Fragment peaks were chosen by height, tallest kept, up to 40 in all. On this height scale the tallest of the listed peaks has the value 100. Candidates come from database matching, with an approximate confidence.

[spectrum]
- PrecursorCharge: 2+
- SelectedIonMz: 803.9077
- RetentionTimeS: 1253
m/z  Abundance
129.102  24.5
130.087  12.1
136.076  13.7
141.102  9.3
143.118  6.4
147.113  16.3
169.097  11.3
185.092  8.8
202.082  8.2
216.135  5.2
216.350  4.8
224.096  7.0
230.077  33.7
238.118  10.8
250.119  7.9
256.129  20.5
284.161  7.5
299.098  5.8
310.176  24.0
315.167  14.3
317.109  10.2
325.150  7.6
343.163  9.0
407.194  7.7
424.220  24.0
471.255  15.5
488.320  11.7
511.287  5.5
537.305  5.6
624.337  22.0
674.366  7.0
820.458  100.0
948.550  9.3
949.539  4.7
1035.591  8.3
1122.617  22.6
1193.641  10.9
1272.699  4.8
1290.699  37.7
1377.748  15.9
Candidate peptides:
1) (+57.02)-GDSPASSKPVSINYK, 0.75
2) something unlisted, 0.25
Peak labels: 147.113 is y1, 310.176 is y2, 424.220 is y3, 537.305 is y4, 624.337 is y5, 820.458 is y7, 948.550 is y8, 1035.591 is y9, 1122.617 is y10, 1193.641 is y11, 1290.699 is y12, 1377.748 is y13, 230.077 is b2, 317.109 is b3, 129.102 is y1-H2O, 130.087 is y1-NH3, 407.194 is y3-NH3, 1272.699 is y12-H2O, 299.098 is b3-H2O, 202.082 is a2, 141.102 is internal PA-CO, 169.097 is internal PA, 185.092 is internal SP, 216.135 is internal SK, 238.118 is internal SPA-H2O, 256.129 is internal SPA, 284.161 is internal PVS, 315.167 is internal SIN, 343.163 is internal SPAS, 471.255 is internal PASSK, 511.287 is internal PVSIN, 136.076 is immonium Y

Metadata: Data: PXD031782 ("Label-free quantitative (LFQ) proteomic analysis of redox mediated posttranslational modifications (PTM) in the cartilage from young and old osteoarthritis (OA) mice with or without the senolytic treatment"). Organism(s): Mus musculus. Conditions of this sample: strain: C57BL/6; material: knee joint cartilage; health: osteoarthritis (anterior cruciate ligament transection). The enzyme used for digestion was trypsin. Source instrument: Q Exactive HF.